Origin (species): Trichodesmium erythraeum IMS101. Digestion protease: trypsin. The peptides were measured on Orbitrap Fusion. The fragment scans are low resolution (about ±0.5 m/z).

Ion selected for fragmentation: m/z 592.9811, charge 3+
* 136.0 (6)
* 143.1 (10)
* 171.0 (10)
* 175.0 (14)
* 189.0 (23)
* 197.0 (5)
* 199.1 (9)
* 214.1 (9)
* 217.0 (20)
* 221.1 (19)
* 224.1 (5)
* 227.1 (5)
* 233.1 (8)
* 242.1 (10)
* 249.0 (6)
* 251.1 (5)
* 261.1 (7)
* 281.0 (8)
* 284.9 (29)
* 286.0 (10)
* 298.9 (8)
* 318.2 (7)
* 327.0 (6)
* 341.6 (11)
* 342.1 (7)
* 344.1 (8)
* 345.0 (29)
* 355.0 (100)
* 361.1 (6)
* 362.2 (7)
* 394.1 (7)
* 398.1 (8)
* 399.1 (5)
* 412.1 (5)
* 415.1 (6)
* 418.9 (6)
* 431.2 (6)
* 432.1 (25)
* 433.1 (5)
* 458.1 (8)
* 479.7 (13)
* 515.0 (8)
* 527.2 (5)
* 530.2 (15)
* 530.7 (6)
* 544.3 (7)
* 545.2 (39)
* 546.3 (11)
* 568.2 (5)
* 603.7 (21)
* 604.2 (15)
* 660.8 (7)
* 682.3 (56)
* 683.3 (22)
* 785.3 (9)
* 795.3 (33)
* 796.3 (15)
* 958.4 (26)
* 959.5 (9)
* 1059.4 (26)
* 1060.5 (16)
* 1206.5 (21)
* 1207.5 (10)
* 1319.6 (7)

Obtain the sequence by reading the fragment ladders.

The precursor sits at m/z 592.9811 with charge 3+, so the neutral mass is 1775.921 Da.

y series | from C-terminus | start H2O + H+ (19.018):
y1 175.0: +156.0 = R
y? 361.1: +186.1 = a gap that could be W, or A + D, or E + G, or S + V
y? 432.1: +71.0 = A
y? 545.2: +113.1 = L/I
y? 682.3: +137.1 = H
y? 795.3: +113.0 = L/I
y? 958.4: +163.1 = Y
y? 1059.4: +101.0 = T
y? 1206.5: +147.1 = F
y? 1319.6: +113.1 = L/I
From the final y ion to the whole peptide (MH+): 457.3 = a gap (residues unknown)

The b-ion series, read from the N-terminus, with a start of 1.007 (one proton):
b2 217.0: +216.0 = a gap that could be D + T, or E + S
b3 345.0: +128.0 = K/Q
b4 458.1: +113.1 = L/I

Partial sequence: <216.0>(K/Q)LLFTYLHLA<186.1>R. Mass does not tell L from I, so L stands for either.

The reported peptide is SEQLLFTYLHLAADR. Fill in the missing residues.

The gap of 216.0 is SE, calculated 216.075.
The gap of 186.1 is AD, calculated 186.064.
Calculated mass 1775.921 Da; observed 1775.921 Da.

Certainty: 0.99
Interpreted peaks:
m/z 136.0: imm. Y
m/z 175.0: y1
m/z 189.0: a2
m/z 199.1: b2-H2O
m/z 217.0: b2
m/z 327.0: b3-H2O
m/z 341.6: y6^2
m/z 344.1: y3-NH3
m/z 345.0: b3
m/z 361.1: y3
m/z 398.1: y7^2
m/z 415.1: y4-NH3
m/z 432.1: y4
m/z 433.1: y4 iso1
m/z 458.1: b4
m/z 479.7: y8^2
m/z 527.2: y5-H2O
m/z 530.2: y9^2
m/z 545.2: y5
m/z 546.3: y5 iso1
m/z 603.7: y10^2
m/z 660.8: y11^2
m/z 682.3: y6
m/z 683.3: y6 iso1
m/z 795.3: y7
m/z 796.3: y7 iso1
m/z 958.4: y8
m/z 959.5: y8 iso1
m/z 1059.4: y9
m/z 1060.5: y9 iso1
m/z 1206.5: y10
m/z 1207.5: y10 iso1
m/z 1319.6: y11